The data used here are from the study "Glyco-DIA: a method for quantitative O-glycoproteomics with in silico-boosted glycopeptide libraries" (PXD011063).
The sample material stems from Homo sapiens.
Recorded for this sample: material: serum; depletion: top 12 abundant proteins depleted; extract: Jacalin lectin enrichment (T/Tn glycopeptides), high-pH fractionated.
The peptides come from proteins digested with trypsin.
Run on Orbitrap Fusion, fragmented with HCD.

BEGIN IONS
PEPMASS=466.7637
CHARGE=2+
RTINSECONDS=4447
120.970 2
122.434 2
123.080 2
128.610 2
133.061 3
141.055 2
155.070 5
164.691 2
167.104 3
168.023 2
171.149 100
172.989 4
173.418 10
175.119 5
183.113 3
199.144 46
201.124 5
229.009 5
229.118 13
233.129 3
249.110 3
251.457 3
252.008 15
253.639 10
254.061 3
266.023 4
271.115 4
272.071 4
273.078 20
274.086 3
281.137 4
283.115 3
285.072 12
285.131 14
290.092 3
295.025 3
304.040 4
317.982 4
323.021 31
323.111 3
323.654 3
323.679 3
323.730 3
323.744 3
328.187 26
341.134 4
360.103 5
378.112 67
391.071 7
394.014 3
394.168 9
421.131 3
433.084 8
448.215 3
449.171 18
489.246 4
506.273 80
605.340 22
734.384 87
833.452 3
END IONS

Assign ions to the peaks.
[(175.119, "y1+"), (506.273, "y4+"), (253.639, "y4++"), (605.340, "y5+"), (734.384, "y6+"), (833.452, "y7+"), (199.144, "b2+"), (328.187, "b3+"), (489.246, "y4-NH3+"), (171.149, "a2+"), (201.124, "int(VE-CO)"), (229.118, "int(VE)")]

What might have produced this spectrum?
{"VVEVPYAR": "98%"}

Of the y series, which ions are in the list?
y1, y4, y5, y6 and y7.

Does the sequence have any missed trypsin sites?
No site was missed.

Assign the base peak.
The identity of the m/z 171.149 peak is a2+: the first 2 residues (VV), charge 1+, minus CO.